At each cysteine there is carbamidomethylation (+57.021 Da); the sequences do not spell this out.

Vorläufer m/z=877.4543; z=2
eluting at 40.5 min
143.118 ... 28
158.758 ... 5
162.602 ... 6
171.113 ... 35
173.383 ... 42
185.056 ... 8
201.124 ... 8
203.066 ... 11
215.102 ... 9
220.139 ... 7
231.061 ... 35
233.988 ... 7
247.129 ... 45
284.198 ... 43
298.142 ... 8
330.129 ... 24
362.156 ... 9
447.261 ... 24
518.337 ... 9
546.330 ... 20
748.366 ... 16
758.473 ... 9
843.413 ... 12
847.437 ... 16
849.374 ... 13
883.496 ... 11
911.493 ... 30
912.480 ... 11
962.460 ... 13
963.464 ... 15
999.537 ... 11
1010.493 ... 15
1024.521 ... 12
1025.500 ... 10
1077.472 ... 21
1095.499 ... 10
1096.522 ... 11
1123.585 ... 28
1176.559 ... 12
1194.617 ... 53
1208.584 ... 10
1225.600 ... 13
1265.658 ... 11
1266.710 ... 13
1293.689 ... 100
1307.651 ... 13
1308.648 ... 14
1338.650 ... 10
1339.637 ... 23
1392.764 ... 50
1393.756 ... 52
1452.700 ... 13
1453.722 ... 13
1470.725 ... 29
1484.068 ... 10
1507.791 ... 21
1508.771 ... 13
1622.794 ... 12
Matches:
#1 AVIYVIDHPDAVVDDL, 99%
Molecular formula: C80H124N18O26
Theoretical neutral mass: 1752.8934 Da
Precursor mass error: +0.4 ppm
Matched intensity: 67%
Bond coverage: 11 of 15
Protein: DNA topoisomerase (ATP-hydrolyzing) (gyrA, A0A0D8FTI6)
Location: 199-214
Specificity: one end was not made by the enzyme
Order not fixed by the main ion series: A1-V2, D7-H8, P9-D10, D15-L16
Peak annotations: 247.129 [y2], 362.156 [y3], 843.413 [y8], 1095.499 [y10], 1208.584 [y11], 1307.651 [y12], 1470.725 [y13], 171.113 [b2], 284.198 [b3], 447.261 [b4], 546.330 [b5], 911.493 [b8], 1123.585 [b10], 1194.617 [b11], 1293.689 [b12], 1392.764 [b13], 1507.791 [b14], 962.460 [y9-18], 1452.700 [y13-18], 143.118 [a2], 518.337 [a5], 203.066 [int. DD-28], 215.102 [int. VD], 231.061 [int. DD], 330.129 [int. VDD], 963.464 [y9-18 isotope], 1308.648 [y12 isotope], 1393.756 [b13 isotope]

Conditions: The sample was obtained from Ferrimicrobium acidiphilum DSM 19497. Sample conditions: strain: DSM 19497; material: cells. Enzymatic digestion was performed using trypsin. The instrument in this experiment was Orbitrap Fusion; ions were fragmented by HCD.